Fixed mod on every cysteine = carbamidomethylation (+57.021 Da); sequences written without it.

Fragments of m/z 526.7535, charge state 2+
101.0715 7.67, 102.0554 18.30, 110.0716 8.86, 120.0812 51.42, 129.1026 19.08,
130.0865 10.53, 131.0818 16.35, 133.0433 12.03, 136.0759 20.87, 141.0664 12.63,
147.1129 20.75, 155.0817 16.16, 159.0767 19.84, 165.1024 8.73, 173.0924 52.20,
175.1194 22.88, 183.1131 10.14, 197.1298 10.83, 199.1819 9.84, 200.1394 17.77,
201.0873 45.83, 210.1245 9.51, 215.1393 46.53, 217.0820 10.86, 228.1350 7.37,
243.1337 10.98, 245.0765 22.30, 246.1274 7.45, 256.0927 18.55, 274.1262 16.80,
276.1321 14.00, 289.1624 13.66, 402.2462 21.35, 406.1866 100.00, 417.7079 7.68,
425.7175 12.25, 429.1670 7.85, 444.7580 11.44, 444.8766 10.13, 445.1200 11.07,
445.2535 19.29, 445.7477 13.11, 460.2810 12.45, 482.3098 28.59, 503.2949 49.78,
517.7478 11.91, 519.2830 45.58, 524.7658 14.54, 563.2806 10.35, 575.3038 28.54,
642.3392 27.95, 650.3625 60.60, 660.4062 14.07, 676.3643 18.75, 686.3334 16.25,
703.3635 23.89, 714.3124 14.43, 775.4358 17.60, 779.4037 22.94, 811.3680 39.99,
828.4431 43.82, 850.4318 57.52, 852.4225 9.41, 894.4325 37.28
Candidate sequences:
#1 GTDEFTLNR, probability 99%
Mods: none
Mass error: -0.9 ppm
Explained intensity: 27%
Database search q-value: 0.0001
Taxon: Homo sapiens
Precursor neutral mass: 1051.492 Da
Termini: one end was not made by the enzyme
Residues whose order the peaks leave open: G1-T2
Assigned peaks: 102.0554: immonium E; 120.0812: immonium F; 131.0818: a2; 141.0664: b2-H2O; 159.0767: b2; 175.1194: y1; 256.0927: b3-H2O; 289.1624: y2; 402.2462: y3; 503.2949: y4; 517.7478: prec-H2O^2; 650.3625: y5; 779.4037: y6; 894.4325: y7

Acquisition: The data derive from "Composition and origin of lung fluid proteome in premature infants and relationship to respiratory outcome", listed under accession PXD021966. Organism(s): Homo sapiens. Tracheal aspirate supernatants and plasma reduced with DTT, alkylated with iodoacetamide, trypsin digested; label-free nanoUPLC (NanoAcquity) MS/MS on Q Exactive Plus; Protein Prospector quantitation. Conditions of this sample: material: tracheal aspirate; clinical group: intubated premature infant with lung injury. Digestion: trypsin. Fragmented using HCD.